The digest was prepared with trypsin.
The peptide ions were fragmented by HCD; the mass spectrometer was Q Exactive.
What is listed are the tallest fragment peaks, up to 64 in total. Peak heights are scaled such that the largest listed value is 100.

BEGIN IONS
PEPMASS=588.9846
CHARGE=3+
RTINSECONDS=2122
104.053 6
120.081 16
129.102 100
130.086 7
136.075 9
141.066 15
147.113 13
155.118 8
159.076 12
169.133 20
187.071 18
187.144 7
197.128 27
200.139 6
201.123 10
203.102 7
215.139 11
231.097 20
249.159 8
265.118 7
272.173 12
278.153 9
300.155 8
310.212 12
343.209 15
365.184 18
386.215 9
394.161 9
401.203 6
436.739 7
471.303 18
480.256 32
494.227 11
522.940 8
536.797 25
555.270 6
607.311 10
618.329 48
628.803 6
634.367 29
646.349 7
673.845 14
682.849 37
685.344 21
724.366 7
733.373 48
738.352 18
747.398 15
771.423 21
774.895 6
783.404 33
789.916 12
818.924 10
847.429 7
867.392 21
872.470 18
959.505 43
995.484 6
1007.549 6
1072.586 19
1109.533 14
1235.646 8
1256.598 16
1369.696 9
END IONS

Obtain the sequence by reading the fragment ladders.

The precursor m/z of 588.9846 at charge 3+ translates to a neutral mass of 1763.932 Da.

y ions: C-terminus first, starting mass water plus a proton (19.018):
y1 147.113: +128.095 = K
y2 278.153: +131.040 = M
y3 365.184: +87.031 = S
y4 494.227: +129.043 = E
y5 607.311: +113.084 = L/I
y6 738.352: +131.041 = M
y7 867.392: +129.040 = E
y8 995.484: +128.092 = K
y9 1109.533: +114.049 = N
y10 1256.598: +147.065 = F
MH+ minus the last y ion: 508.34 = residues not identified by this step

From these steps alone: <gap 508.34>FNKEMLESMK. Each L may be isoleucine.

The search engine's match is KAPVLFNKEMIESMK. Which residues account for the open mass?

508.34: KAPVL, 508.337 by calculation
The whole peptide comes to 1763.931 Da, against 1763.932 measured.

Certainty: 99%
Assignments: y1 +K 147.113, y2 +M 278.153, y3 +S 365.184, y4 +E 494.227, y5 +I 607.311, y6 +M 738.352, y7 +E 867.392, y8 +K 995.484, y9 +N 1109.533, y9^2+ 555.270, y10 +F 1256.598, y10^2+ 628.803, y11^2+ +L 685.344, y13^2+ +PV 783.404, y14^2+ +A 818.924, b2 +KA 200.139, y1-H2O 129.102, y1-NH3 130.086, y13-NH3^2+ 774.895, internal PVL 310.212, immonium M 104.053, immonium F 120.081
Likely co-fragmented peptide: ADLTEYLSTHYKAPR/3 at m/z 588.97, with b2 187.071, y2 272.173, b3 300.155, y3 343.209, b4 401.203, y4 471.303, y5 634.367, y6 771.423, y7 872.470, y8 959.505, y9 1072.586, y10 1235.646